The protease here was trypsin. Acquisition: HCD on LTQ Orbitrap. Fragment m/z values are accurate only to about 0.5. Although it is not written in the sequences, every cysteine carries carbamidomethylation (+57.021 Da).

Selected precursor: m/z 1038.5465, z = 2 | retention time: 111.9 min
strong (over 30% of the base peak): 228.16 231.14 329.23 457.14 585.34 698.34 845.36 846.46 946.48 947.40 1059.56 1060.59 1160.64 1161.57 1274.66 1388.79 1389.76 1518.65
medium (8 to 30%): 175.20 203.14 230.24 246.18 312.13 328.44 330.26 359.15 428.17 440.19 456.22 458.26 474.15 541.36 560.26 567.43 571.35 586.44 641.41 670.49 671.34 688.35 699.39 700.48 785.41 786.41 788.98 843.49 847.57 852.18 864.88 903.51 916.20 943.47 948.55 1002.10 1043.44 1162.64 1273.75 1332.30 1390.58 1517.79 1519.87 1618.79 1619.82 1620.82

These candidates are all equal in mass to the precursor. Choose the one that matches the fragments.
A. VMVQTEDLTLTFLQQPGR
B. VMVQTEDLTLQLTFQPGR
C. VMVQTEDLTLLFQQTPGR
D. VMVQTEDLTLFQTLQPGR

VMVQTEDLTLTFLQQPGR, labeled A. Series b and y, matched ions: 19 for A, 16 for B, 16 for C and 17 for D.

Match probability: 99%
What each peak is:
y10 1160.64
y10 M+1 1161.57
y8 946.48
y3 329.23
b2 231.14
y9 1059.56
y6 698.34
y5 585.34
y9 M+1 1060.59
y4 457.14
y12 1388.79
y7 845.36
b4 458.26
a2 203.14
y11 1273.75
b14 1619.82
y13 1517.79
y5 M+1 586.44
y6 M+1 699.39
b7-H2O 785.41
y14 1618.79
b14 M+1 1620.82
b3-H2O or y3-NH3 312.13
b4-H2O or y4-NH3 440.19
b5-H2O 541.36
y1 175.20
b6 688.35